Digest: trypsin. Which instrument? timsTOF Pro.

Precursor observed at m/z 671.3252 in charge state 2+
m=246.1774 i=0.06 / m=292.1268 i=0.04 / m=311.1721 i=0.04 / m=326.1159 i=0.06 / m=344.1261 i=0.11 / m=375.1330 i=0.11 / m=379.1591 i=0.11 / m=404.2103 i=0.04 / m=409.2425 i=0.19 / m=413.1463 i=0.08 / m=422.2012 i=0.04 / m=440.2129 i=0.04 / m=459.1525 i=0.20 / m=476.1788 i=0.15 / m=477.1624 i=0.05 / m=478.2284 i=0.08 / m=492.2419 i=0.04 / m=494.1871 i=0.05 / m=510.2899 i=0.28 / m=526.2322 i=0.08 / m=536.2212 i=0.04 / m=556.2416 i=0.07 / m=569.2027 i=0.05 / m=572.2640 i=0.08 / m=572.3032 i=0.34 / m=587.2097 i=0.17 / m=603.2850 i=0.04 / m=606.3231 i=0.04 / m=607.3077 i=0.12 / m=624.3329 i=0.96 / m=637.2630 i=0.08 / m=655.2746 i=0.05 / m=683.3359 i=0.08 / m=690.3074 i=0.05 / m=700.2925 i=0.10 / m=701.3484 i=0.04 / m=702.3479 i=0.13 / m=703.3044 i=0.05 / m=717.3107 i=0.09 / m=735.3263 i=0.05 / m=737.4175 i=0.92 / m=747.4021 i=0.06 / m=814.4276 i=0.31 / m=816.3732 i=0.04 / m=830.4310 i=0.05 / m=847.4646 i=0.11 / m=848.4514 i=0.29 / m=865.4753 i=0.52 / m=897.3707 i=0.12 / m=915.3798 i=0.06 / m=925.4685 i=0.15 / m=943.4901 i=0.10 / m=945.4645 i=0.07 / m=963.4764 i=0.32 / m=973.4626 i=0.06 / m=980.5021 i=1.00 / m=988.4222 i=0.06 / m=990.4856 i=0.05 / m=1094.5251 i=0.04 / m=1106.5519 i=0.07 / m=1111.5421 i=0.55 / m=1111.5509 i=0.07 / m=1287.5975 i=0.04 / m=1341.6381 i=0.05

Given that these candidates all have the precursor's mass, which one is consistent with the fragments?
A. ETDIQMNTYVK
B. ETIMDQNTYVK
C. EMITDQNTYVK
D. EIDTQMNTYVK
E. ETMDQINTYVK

E, ETMDQINTYVK. Counting the matched b and y ions gives 5 for A, 5 for B, 4 for C, 4 for D and 9 for E.

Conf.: near certain
What each peak is: y2 (246.1774), b3-H2O (344.1261), int. MDQ (375.1330), int. NTY (379.1591), y3 (409.2425), b4-H2O (459.1525), int. TMDQ (476.1788), b4 (477.1624), int. NTYV (478.2284), int. INTY (492.2419), y4 (510.2899), b5-H2O (587.2097), y5-H2O (606.3231), y5-NH3 (607.3077), y5 (624.3329), b6-H2O (700.2925), y6 (737.4175), y7-H2O (847.4646), y7-NH3 (848.4514), y7 (865.4753), b8-H2O (915.3798), y8-NH3 (963.4764), y8 (980.5021), y9 (1111.5421), prec (1341.6381)